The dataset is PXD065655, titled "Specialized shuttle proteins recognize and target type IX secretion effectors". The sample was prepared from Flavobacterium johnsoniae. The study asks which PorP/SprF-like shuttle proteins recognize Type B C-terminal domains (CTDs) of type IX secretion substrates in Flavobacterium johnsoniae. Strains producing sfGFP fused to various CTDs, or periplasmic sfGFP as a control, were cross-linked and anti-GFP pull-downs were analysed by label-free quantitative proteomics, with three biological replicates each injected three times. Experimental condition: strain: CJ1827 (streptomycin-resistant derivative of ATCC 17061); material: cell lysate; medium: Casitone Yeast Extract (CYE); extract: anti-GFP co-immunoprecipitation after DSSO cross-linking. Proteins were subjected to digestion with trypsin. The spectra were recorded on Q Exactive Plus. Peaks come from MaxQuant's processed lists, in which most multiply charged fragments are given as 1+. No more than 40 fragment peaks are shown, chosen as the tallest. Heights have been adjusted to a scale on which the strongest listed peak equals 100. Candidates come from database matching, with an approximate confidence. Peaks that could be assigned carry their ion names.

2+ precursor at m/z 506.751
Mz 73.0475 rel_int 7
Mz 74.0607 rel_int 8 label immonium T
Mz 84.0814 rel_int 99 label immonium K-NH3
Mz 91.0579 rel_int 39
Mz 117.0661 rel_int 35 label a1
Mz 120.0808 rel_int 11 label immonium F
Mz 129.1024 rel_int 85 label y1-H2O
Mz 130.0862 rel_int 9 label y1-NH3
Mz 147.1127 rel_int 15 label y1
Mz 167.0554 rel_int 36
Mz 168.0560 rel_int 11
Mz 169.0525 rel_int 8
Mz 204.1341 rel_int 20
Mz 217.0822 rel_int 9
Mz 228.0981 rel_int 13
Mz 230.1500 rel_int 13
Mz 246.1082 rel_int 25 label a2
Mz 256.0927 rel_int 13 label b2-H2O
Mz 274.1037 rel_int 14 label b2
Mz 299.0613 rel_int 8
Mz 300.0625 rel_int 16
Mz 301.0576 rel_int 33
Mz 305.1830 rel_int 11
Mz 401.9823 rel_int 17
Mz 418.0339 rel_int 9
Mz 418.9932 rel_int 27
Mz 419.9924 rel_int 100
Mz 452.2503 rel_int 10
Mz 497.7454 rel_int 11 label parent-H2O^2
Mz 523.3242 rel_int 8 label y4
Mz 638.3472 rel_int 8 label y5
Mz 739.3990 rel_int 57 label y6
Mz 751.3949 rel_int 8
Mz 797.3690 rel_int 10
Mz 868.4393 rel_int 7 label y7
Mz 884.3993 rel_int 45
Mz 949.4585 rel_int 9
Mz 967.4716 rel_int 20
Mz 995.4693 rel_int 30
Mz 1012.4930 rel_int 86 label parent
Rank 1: [Carbamidomethyl]-SETDFTKK (prob. 0.75) / SE[Carbamidomethyl]TDFTKK (prob. 0.15)
The doubt is over which residue is modified.